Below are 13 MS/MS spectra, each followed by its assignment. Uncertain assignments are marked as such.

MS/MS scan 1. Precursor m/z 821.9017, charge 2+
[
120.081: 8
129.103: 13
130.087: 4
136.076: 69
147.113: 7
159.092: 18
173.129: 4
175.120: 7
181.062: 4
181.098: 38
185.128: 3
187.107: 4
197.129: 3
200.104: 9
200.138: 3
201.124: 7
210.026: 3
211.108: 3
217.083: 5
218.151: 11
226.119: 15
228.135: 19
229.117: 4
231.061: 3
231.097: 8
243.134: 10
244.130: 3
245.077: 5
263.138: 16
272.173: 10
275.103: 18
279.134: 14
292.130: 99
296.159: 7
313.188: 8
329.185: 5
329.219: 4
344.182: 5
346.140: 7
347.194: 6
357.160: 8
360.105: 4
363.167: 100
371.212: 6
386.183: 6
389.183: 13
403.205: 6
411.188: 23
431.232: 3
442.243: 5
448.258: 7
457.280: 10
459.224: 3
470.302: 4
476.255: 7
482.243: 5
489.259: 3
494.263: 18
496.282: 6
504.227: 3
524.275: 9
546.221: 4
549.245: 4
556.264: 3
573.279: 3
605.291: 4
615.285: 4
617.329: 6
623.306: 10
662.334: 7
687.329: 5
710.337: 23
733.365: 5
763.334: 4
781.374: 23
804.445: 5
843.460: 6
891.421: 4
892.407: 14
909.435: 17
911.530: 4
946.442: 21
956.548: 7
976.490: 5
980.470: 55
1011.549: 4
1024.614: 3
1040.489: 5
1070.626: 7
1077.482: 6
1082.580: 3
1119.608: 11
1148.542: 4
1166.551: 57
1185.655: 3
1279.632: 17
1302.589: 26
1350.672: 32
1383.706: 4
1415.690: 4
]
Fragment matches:
- Imm-F, 120.08
- y1-H2O+, 129.10
- y1-NH3+, 130.09
- Imm-Y, 136.08
- y1+, 147.11
- Imm-W, 159.09
- int. AL, 185.13
- int. QA, 200.10
- y2-H2O+, 200.14
- y2-NH3+, 201.12
- int. SE, 217.08
- y2+, 218.15
- b2-NH3+, 275.10
- b2+, 292.13
- int. QAL, 313.19
- y3-H2O+, 329.19
- b3-NH3+, 346.14
- y3+, 347.19
- b3+, 363.17
- int. ALW, 371.21
- int. WAQ, 386.18
- int. ALWA, 442.24
- a4+, 448.26
- b4-NH3+, 459.22
- b4+, 476.26
- y4+, 494.26
- y5-H2O+, 605.29
- y5+, 623.31
- b5+, 662.33
- y6+, 710.34
- b6+, 733.37
- y7+, 781.37
- y8-H2O+, 891.42
- y8-NH3+, 892.41
- y8+, 909.44
- y9+, 980.47
- b10+, 1148.54
- y10+, 1166.55
- y11+, 1279.63
- y12+, 1350.67
Best hit: YQALWAQASEFEAK picked at isotope +1, very likely
Explained intensity: 62%

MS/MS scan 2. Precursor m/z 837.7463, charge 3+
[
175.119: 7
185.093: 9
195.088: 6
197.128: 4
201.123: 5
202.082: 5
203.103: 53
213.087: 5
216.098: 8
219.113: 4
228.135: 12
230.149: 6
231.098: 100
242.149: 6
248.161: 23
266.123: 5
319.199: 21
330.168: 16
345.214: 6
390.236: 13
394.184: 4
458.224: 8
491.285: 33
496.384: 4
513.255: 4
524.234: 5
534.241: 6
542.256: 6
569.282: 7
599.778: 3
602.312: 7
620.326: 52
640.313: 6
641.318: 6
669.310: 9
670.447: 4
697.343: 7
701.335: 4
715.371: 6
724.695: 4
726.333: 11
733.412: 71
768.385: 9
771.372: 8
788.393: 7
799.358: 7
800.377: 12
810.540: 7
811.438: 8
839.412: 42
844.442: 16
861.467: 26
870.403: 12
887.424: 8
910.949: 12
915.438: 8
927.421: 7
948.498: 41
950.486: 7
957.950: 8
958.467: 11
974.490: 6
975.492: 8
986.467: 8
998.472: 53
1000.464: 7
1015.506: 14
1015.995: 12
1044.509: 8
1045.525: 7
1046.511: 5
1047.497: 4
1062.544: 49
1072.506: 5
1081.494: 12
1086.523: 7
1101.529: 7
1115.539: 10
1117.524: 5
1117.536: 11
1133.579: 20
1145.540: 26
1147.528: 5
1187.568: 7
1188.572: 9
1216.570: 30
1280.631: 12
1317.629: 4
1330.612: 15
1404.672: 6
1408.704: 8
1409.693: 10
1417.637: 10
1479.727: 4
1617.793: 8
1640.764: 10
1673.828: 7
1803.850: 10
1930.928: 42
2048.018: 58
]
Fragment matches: no ion series assigned
Best hit: unknown

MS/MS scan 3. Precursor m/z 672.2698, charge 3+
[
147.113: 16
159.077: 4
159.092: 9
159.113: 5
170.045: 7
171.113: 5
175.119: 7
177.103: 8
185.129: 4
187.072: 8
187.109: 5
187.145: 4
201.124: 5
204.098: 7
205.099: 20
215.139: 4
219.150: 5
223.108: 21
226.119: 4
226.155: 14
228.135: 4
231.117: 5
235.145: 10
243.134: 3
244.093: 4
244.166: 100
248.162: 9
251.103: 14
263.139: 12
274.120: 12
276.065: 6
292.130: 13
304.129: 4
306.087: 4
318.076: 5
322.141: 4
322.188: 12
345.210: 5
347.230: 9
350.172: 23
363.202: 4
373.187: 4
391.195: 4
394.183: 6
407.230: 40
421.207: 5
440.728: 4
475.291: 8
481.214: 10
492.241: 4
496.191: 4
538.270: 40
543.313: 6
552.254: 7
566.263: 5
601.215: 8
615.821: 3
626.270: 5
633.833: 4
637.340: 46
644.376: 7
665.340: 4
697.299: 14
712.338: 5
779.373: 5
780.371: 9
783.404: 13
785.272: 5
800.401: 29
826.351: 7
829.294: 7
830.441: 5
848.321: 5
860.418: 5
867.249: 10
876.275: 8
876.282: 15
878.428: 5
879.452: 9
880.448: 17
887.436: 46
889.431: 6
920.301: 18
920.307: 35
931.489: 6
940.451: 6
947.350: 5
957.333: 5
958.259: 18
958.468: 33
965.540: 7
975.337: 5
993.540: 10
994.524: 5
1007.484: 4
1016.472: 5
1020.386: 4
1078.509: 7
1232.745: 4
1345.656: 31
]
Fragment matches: no ion series assigned
Best hit: no reliable match

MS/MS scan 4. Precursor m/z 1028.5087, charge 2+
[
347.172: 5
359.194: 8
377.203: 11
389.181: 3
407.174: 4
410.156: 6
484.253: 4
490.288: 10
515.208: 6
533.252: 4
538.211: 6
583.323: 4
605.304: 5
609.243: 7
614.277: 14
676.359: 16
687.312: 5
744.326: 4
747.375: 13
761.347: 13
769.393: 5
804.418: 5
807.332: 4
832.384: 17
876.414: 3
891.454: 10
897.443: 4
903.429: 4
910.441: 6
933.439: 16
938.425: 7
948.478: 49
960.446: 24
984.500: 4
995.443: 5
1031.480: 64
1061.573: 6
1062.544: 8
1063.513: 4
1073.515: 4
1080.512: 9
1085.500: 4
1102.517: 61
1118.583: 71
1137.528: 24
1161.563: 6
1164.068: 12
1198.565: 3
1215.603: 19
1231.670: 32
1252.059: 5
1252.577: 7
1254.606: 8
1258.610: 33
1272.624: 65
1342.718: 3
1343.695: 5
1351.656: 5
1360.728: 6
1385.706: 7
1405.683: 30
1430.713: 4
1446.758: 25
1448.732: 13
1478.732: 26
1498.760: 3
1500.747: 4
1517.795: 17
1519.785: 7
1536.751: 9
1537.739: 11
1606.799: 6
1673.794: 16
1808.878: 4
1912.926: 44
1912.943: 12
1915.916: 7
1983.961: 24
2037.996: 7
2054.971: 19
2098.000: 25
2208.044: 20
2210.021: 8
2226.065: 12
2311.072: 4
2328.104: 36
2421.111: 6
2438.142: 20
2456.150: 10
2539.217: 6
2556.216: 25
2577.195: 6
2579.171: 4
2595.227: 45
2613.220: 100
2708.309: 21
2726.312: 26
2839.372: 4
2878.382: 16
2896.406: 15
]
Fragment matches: no ion series assigned
Best hit: unassigned

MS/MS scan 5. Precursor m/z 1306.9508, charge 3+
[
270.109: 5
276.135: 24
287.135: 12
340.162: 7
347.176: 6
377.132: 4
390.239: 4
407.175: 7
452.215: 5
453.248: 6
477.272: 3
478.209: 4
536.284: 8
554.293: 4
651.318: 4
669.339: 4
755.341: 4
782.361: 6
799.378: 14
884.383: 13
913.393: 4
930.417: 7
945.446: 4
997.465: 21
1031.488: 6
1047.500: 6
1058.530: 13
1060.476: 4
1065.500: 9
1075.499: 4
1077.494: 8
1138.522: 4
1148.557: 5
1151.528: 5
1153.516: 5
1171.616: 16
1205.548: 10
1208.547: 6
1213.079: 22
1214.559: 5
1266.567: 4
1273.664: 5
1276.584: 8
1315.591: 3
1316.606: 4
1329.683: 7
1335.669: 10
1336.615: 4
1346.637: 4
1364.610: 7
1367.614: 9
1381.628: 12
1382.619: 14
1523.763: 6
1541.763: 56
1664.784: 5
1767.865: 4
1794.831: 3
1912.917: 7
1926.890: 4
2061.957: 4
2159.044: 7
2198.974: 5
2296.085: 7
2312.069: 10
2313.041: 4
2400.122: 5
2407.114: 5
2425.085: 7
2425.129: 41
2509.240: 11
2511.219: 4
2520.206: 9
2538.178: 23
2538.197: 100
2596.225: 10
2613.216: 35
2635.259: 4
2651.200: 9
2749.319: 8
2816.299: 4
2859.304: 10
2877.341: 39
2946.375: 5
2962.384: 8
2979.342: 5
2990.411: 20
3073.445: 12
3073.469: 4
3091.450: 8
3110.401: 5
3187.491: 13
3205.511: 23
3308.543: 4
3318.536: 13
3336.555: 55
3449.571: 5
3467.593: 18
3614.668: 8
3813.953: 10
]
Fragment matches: no ion series assigned
Best hit: no confident match

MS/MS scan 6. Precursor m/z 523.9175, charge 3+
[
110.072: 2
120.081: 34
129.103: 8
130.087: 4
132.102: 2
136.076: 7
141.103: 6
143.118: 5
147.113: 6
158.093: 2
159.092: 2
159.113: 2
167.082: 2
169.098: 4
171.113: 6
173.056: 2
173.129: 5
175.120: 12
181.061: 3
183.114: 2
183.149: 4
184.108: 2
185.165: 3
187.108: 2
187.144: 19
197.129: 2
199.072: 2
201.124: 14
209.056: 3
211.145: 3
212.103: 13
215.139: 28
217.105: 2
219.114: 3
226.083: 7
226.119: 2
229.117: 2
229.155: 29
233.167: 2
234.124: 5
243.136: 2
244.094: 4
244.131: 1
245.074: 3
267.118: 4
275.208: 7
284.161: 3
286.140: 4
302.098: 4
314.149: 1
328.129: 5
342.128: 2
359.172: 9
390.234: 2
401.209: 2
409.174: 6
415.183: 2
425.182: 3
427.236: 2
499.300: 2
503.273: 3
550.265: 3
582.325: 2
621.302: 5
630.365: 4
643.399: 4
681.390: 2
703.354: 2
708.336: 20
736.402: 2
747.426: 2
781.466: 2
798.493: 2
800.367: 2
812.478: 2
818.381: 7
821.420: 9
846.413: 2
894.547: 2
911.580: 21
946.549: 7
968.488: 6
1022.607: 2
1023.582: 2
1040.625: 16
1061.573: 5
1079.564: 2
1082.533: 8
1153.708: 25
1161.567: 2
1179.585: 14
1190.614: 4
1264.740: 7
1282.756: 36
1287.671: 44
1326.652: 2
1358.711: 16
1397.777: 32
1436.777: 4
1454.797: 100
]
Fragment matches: no ion series assigned
Best hit: no reliable match

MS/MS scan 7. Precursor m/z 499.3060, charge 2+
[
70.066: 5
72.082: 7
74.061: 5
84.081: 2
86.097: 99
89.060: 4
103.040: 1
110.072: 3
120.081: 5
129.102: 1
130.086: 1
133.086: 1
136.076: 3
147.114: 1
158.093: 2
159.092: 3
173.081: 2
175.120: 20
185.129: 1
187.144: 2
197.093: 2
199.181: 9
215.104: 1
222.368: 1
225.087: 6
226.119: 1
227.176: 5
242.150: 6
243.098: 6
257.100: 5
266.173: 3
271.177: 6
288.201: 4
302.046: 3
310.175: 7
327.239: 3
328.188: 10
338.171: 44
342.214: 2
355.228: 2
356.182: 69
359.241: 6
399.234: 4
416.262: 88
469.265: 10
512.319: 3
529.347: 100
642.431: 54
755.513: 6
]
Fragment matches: no ion series assigned
Best hit: no confident match

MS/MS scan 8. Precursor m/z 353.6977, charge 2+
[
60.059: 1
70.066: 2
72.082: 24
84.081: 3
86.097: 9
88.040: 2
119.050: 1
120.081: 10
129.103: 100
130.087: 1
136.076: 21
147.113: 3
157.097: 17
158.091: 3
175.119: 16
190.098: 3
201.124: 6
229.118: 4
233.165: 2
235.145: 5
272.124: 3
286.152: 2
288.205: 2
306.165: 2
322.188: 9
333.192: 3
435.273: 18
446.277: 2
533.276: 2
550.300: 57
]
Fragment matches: no ion series assigned
Best hit: no confident match

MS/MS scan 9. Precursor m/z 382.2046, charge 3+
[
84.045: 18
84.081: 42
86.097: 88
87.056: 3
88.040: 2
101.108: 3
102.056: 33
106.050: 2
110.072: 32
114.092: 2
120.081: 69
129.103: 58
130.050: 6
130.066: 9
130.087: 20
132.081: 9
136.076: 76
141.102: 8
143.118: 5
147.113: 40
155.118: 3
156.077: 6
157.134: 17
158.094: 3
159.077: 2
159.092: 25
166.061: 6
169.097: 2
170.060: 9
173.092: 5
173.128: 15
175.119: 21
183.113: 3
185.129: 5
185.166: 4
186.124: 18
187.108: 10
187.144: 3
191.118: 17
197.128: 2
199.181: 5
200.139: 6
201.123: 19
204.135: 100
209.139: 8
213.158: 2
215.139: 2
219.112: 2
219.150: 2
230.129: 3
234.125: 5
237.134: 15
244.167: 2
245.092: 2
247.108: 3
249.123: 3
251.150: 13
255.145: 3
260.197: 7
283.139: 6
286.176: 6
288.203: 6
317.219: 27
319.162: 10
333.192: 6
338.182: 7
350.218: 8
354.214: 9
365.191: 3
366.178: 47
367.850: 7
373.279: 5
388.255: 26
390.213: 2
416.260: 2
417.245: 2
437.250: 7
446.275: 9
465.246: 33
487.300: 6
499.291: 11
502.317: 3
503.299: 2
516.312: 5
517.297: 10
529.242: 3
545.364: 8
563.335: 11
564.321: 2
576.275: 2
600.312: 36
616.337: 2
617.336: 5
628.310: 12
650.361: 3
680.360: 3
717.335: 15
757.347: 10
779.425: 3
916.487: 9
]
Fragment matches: no ion series assigned
Best hit: not identified

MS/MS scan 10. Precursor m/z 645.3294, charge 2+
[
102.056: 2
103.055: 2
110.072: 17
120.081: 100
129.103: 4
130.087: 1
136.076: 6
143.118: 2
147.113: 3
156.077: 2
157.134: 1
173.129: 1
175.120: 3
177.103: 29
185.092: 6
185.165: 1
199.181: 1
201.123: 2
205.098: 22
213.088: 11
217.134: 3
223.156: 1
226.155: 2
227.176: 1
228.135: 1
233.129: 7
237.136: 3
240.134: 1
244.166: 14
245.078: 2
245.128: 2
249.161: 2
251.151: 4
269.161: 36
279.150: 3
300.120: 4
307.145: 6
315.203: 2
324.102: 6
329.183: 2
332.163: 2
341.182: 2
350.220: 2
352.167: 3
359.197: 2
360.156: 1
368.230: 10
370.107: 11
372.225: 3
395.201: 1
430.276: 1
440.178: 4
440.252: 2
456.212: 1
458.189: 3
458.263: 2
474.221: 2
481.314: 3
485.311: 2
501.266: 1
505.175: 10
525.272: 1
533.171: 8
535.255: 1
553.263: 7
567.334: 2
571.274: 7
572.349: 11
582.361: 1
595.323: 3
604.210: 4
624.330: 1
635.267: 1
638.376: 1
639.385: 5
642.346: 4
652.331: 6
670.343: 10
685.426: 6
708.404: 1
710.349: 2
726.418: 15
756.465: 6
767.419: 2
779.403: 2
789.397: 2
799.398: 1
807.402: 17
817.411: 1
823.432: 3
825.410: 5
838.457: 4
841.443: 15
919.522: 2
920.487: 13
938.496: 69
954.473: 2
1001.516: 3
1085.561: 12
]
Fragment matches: no ion series assigned
Best hit: unknown

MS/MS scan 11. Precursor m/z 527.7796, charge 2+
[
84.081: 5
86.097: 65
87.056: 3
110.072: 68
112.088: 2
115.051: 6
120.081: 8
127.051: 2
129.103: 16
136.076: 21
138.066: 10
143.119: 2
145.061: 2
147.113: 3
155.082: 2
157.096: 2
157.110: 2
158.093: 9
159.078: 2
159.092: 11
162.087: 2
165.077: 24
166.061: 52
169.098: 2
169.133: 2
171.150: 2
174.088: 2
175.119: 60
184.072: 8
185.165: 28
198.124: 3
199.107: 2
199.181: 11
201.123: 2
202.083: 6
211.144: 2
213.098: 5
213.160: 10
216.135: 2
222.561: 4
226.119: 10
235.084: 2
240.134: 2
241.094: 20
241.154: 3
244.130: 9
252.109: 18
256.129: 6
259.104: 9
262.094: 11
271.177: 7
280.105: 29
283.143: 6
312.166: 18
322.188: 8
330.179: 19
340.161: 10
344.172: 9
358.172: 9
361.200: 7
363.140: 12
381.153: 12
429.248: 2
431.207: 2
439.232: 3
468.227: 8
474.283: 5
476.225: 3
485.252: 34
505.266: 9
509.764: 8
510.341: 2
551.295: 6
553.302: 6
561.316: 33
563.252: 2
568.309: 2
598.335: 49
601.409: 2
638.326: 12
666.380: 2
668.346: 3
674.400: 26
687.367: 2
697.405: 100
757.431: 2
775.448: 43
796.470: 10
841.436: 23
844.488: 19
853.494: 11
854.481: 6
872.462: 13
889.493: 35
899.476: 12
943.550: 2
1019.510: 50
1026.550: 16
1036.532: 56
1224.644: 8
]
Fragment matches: no ion series assigned
Best hit: unassigned

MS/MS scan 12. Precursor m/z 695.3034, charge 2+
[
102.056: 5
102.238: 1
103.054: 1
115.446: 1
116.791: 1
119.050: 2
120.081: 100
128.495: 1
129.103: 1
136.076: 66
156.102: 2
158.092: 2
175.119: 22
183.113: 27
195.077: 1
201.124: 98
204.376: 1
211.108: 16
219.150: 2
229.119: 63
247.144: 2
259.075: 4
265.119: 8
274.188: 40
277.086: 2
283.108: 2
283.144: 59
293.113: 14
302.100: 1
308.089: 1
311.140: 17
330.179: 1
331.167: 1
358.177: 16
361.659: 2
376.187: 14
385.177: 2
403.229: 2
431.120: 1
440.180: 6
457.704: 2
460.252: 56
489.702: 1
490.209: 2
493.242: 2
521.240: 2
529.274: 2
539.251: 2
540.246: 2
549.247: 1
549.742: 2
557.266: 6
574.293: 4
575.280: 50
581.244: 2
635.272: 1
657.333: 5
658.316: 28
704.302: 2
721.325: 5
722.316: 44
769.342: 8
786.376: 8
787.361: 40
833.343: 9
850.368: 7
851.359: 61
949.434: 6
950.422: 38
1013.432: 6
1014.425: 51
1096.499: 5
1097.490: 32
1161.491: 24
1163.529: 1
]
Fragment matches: no ion series assigned
Best hit: unidentified

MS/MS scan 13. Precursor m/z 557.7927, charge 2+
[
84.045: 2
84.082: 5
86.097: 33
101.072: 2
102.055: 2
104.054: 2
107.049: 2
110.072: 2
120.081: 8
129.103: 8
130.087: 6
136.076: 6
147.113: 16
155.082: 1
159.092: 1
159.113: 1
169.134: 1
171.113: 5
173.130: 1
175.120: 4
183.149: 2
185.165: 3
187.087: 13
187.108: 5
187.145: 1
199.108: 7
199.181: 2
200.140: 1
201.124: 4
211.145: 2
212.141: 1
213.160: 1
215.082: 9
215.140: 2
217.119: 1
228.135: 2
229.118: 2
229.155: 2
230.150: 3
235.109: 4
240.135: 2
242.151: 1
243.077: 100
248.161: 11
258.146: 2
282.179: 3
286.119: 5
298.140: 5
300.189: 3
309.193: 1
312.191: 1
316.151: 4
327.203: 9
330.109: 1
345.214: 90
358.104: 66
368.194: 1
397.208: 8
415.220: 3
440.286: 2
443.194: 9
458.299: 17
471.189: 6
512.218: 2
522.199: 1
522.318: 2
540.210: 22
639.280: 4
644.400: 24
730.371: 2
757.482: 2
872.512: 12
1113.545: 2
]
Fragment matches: no ion series assigned
Best hit: unknown

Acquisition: Sample organism: Sordaria macrospora. Peptides were generated by digestion with trypsin. Tandem mass spectra were obtained on Q Exactive HF. Multiply charged fragments may be listed at their singly charged m/z, since the data were charge-deconvoluted.